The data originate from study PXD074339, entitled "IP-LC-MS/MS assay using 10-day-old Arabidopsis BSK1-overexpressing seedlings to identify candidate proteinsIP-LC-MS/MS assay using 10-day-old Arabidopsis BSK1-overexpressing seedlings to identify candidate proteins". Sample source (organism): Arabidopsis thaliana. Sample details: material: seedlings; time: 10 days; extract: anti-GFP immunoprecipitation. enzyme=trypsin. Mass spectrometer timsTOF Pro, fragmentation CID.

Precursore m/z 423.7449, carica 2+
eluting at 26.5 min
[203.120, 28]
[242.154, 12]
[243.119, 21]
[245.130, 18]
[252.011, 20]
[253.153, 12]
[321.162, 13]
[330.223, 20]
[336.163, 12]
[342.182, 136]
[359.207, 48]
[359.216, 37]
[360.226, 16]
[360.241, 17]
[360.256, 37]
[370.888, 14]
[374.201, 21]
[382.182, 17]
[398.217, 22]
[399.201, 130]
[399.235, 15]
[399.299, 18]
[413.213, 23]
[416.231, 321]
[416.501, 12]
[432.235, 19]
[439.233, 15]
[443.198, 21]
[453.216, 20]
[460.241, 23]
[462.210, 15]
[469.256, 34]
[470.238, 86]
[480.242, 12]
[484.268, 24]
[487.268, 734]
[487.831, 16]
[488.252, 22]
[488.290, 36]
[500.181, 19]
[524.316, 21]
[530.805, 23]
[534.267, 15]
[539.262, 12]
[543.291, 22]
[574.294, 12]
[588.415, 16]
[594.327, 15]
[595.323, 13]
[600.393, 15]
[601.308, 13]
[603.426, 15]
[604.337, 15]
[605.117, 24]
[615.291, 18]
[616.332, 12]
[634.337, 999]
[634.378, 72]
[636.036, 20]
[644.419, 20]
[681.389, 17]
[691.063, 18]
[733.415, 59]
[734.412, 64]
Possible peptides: {"LVFAGPSR": "very strong"}
Molecular formula: C39H63N11O10
Calculated monoisotopic mass: 845.4759 Da
Matched intensity: 72%
Bonds covered: 5 of 7
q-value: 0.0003
Neutral mass: 845.475 Da
Fragment matches: 245.130 (y_2-NH3); 342.182 (y_3-NH3); 359.207 (y_3); 360.226 (b_3); 398.217 (y_4-H2O); 399.201 (y_4-NH3); 416.231 (y_4); 469.256 (y_5-H2O); 470.238 (y_5-NH3); 487.268 (y_5); 488.290 (b_5); 616.332 (y_6-H2O); 634.337 (y_6); 733.415 (y_7)